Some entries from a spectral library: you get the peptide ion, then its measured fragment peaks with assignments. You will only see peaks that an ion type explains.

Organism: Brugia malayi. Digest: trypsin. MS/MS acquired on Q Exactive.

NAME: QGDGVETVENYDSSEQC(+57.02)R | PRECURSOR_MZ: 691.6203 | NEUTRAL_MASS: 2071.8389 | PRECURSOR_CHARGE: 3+
peak_mz,Relative intensity,label
1287.488,9,y10
1158.444,11,y9
1044.404,14,y8
881.343,54,y7
863.330,8,y7-H2O
766.315,47,y6
679.286,20,y5
669.283,16,b7-H2O
592.252,13,y4
463.209,21,y3
446.181,10,y3-NH3
440.178,16,b5-NH3
341.109,27,b4-NH3
335.149,12,y2
279.097,10,internal YD
244.093,12,internal EN
226.083,15,internal EN-H2O
216.098,9,internal EN-CO
175.119,29,y1
175.072,9,internal SS
169.061,10,b2-NH3
158.093,12,a2
136.076,100,imm. Y
133.043,11,imm. C(cam)
102.056,21,imm. E
101.072,13,a1
//
Conf.: 0.99

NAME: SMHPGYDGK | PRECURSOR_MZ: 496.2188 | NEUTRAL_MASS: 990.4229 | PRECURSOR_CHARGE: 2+
peak_mz,Relative intensity,label
636.296,59,y6
433.170,16,internal PGYD
387.182,25,y7^2
356.137,27,b3
338.126,21,b3-H2O
204.134,29,y2
147.113,21,y1
136.075,41,imm. Y
130.086,14,y1-NH3
129.102,36,y1-H2O
110.071,100,imm. H
//
Conf.: 0.99

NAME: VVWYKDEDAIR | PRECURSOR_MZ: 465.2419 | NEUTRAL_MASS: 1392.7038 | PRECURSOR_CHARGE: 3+
peak_mz,Relative intensity,label
846.428,36,y7
718.333,54,y6
647.821,12,y10^2
603.307,21,y5
598.288,64,y9^2
505.249,21,y8^2
474.265,13,y4
423.718,16,y7^2
360.102,12,internal DED
359.238,36,y3
286.151,10,internal VW
258.159,8,internal VW-CO
199.143,23,b2
175.118,41,y1
171.148,100,a2
159.091,86,imm. W
158.092,10,y1-NH3
136.075,33,imm. Y
//
Conf.: 0.99

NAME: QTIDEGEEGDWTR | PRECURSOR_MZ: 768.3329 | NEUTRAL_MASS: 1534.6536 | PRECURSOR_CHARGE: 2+
peak_mz,Relative intensity,label
1193.468,50,y10
950.399,60,y8+i
949.398,57,y8
759.333,100,p-H2O^2
634.295,32,y5
462.247,44,y3
441.199,30,b4-NH3
230.114,38,b2
213.088,37,b2-NH3
212.104,27,b2-H2O
175.119,59,y1
102.055,40,imm. E
101.072,33,a1
//
Conf.: 0.99

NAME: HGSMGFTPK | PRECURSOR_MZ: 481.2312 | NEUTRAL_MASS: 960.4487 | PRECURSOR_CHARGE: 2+
peak_mz,Relative intensity,label
824.393,9,y8
718.291,7,b7
700.278,4,b7-H2O
617.241,6,b6
589.248,3,a6
472.223,12,p-H2O^2
470.177,5,b5
282.117,4,b3
249.122,3,internal FT
244.164,25,y2
226.153,3,y2-H2O
195.087,12,b2
167.092,3,a2
147.112,22,y1
130.086,15,y1-NH3
129.102,28,y1-H2O
120.080,30,imm. F
110.071,100,imm. H
101.107,3,imm. K
//
Conf.: 0.99

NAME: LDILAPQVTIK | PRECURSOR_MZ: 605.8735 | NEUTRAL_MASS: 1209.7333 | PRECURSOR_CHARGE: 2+
peak_mz,Relative intensity,label
1097.655,9,y10
982.628,9,y9
869.544,43,y8
756.459,65,y7
685.423,100,y6
539.318,6,internal PQVTI
526.324,8,b5
460.312,12,y4
455.285,7,b4
426.234,14,internal PQVT
413.239,23,internal DILA
361.244,16,y3
342.202,52,b3
325.186,25,internal PQV
298.211,8,internal ILA
297.156,7,internal APQ
260.197,6,y2
229.118,53,b2
227.175,18,internal IL
226.118,62,internal PQ
201.123,36,a2
199.180,19,internal IL-CO
198.123,9,internal PQ-CO
185.128,9,internal LA
157.133,7,internal LA-CO
147.113,18,y1
130.086,9,y1-NH3
129.102,16,y1-H2O
101.071,12,imm. Q
//
Conf.: 0.99